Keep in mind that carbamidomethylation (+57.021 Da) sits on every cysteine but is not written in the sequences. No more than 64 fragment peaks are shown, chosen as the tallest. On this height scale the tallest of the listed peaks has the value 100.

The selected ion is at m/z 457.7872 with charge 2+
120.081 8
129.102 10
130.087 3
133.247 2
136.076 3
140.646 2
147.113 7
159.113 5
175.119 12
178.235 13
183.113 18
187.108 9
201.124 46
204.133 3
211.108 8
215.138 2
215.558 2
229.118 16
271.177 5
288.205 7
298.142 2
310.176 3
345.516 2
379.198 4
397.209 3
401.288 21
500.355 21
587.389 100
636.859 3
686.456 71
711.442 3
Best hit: DLVSVLLR (75%) / EVVSVILR (15%)
Assigned peaks, assuming the first: y1 175.119; y2 288.205; y3 401.288; y4 500.355; y5 587.389; y6 686.456; b2 229.118; y2-NH3 271.177; b2-H2O 211.108; b3-H2O 310.176; b4-H2O 397.209; a2 201.124; VS-CO internal 159.113; VS internal 187.108

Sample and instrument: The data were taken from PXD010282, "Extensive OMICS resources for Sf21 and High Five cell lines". Species in the dataset: Spodoptera frugiperda and Trichoplusia ni. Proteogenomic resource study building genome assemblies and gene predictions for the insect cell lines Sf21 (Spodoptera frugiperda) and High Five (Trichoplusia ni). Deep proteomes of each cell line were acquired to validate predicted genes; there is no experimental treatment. Conditions of this sample: strain: High Five; material: cells; extract: tryptic peptides, high pH reversed-phase prefractionated; method: MaxQuant Andromeda peak list, HCD FTMS. Digestion: trypsin. These are deconvoluted peaks, so an ion of higher charge, the precursor included, can appear at its 1+ m/z.